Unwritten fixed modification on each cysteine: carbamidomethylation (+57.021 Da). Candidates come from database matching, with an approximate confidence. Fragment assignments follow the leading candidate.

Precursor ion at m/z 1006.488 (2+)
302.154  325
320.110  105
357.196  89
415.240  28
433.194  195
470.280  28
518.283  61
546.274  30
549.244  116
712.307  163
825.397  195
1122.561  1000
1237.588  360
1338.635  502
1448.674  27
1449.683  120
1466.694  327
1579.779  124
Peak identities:
mz,ion
549.24,y5
712.31,y6
825.40,y7
1122.56,y10
1237.59,y11
1338.64,y12
1466.69,y13
1579.78,y14
302.15,b3
433.19,b4
546.27,b5
1448.67,y13-H2O
518.28,a5
320.11,int(GMM)
Best match: LGMMLQTDPTVIYGMGER (confidence 0.99)
Mods: none | Chemical formula: C86H142N22O27S3 | Monoisotopic mass: 2010.9577 Da | Share of listed intensity explained: 93% | Backbone bonds with an ion: 9 of 17 | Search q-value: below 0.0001 | Protein match: Endolytic murein transglycosylase (yceG, Q88LL2) | Species: Pseudomonas putida | Precursor neutral mass: 2010.961 Da | Residues the ladder does not order: L1-M3, P9-V11, G14-R18

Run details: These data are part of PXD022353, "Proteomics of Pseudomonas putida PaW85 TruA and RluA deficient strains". The sample is from Pseudomonas putida KT2440. Conditions of this sample: strain: PaW85 (KT2440 isogenic); material: whole cells; genotype: truA deletion; medium: M9 glucose + casamino acids; time: mid-log phase. Protease for the digest: trypsin. Tandem mass spectra were obtained on LTQ Orbitrap XL.